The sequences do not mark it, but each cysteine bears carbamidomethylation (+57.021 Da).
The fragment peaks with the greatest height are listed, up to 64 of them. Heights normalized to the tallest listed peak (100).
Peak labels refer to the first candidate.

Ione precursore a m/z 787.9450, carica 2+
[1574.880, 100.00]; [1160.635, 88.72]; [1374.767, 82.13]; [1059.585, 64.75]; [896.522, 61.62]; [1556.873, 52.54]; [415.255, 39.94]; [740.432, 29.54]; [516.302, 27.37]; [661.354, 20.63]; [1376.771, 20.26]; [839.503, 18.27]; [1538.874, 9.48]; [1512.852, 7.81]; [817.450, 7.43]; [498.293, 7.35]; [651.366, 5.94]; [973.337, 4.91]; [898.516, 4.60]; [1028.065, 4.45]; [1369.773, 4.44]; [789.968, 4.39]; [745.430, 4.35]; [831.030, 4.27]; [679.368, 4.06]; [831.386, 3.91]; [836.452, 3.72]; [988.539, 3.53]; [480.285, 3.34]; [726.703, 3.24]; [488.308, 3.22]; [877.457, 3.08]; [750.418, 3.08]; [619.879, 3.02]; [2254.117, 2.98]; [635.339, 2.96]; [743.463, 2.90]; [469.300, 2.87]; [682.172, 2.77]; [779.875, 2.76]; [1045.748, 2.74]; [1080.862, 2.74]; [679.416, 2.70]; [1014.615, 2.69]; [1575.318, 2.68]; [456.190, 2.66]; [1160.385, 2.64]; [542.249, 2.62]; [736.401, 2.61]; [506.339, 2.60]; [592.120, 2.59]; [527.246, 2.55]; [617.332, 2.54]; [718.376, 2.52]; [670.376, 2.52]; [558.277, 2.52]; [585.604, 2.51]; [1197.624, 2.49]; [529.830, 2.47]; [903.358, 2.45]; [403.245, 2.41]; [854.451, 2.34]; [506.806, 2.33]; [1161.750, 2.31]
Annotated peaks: y4 = 506.339 | y6 = 740.432 | y7 = 839.503 | y8 = 896.522 | y9 = 1059.585 | y10 = 1160.635 | y11 = 1374.767 | b3 = 415.255 | b4 = 516.302 | b5 = 679.368 | b4-H2O = 498.293 | b5-H2O = 661.354 | b6-H2O = 718.376 | b7-H2O = 817.450 | a4 = 488.308 | a5 = 651.366 | precursor = 1574.880
Candidate sequences:
  SLK(hib)TYGVSFFLVK (prob. 90%)
Modifications: hydroxyisobutyrylation on K3
Monoisotopic mass: 1573.8756 Da
Error: -0.1 ppm
Intensity explained: 72%
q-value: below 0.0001
Organism: Mus musculus
Order not fixed by the main ion series: S1-L2, S8-F9, F10-K13

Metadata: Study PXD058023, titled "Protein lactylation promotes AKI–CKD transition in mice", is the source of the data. Taxon: Mus musculus. Sample details: material: kidney. The sample was digested using trypsin. MS/MS acquired on timsTOF Pro. Multiply charged fragments may be listed at their singly charged m/z, since the data were charge-deconvoluted.